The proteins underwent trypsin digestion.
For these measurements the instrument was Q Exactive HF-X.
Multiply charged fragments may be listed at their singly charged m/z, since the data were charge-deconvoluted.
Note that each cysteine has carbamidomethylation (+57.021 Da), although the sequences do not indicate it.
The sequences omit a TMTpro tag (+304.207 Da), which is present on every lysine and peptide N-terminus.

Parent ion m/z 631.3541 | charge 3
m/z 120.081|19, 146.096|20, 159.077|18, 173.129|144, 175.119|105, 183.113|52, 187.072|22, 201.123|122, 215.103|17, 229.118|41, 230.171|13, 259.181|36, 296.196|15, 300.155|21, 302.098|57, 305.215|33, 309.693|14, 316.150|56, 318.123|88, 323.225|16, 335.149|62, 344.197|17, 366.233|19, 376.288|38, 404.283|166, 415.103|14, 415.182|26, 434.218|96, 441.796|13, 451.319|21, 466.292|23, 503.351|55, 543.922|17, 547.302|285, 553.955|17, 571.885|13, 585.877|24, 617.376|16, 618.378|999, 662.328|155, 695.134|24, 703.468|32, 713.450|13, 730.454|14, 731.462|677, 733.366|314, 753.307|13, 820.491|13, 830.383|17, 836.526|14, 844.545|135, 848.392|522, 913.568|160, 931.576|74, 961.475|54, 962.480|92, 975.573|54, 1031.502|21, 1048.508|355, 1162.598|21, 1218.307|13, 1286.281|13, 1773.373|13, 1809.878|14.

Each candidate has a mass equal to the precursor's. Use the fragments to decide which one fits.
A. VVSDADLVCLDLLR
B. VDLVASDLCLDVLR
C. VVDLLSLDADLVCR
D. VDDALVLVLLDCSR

Answer: C

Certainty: secure, 99%
What each peak is: 618.378: b3 | 731.462: b4 | 848.392: y7 | 1048.508: y9 | 733.366: y6 | 547.302: y4 | 404.283: b1 | 913.568: b6-H2O | 662.328: y5 | 173.129: internal LS-CO | 844.545: b5 | 201.123: internal LS | 175.119: y1 | 434.218: y3 | 318.123: y2-NH3 | 931.576: b6 | 335.149: y2 | 302.098: internal DAD | 316.150: internal SLD | 503.351: b2 | 961.475: y8 | 183.113: internal LS-H2O | 229.118: internal DL | 376.288: a1 | 305.215: tag ion | 703.468: a4 | 415.182: internal LDAD | 187.072: internal DA | 300.155: internal LDA | 159.077: internal DA-CO | 215.103: internal VD | 830.383: y7-H2O | 713.450: b4-H2O